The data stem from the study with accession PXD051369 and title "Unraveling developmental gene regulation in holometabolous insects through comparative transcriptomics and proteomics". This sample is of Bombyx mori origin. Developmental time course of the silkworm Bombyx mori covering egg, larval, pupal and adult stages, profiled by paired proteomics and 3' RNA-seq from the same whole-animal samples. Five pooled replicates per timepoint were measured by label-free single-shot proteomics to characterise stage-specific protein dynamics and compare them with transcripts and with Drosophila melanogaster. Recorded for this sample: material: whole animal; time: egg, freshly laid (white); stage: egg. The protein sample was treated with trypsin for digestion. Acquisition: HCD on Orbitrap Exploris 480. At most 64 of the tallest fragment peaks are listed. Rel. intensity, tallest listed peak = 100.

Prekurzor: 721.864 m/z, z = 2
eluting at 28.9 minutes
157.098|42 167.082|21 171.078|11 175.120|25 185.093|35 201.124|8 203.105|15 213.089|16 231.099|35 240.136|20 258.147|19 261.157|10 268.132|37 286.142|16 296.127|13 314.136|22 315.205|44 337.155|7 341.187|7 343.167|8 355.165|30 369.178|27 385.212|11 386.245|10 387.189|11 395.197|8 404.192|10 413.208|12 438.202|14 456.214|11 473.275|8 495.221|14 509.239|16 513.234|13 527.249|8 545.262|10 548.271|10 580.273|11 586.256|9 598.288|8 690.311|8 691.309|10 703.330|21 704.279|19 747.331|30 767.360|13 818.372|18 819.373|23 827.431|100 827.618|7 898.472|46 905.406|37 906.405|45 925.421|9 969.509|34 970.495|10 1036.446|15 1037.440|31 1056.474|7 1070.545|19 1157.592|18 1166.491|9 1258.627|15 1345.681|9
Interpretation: PSTSTAAPEQSAPAK
Match probability: 0.99
Could also be: nothing close
Modified residues: none; Elemental formula: C60H99N17O24; Matched intensity: 51%; Measured neutral mass: 1441.713 Da
Annotation: y3 (315.21); y4 (386.25); y5 (473.28); y8 (827.43); y9 (898.47); y10 (969.51); y11 (1070.55); y12 (1157.59); y13 (1258.63); y14 (1345.68); b2 (185.09); b3 (286.14); b6 (545.26); y2-NH3 (201.12); b2-H2O (167.08); b3-H2O (268.13); b4-H2O (355.17); b5-H2O (456.21); b6-H2O (527.25); b7-H2O (598.29); a2 (157.10); a3 (258.15); internal-AAP (240.14); internal-TAAP (341.19); internal-AAPE (369.18); internal-PEQSA (513.23)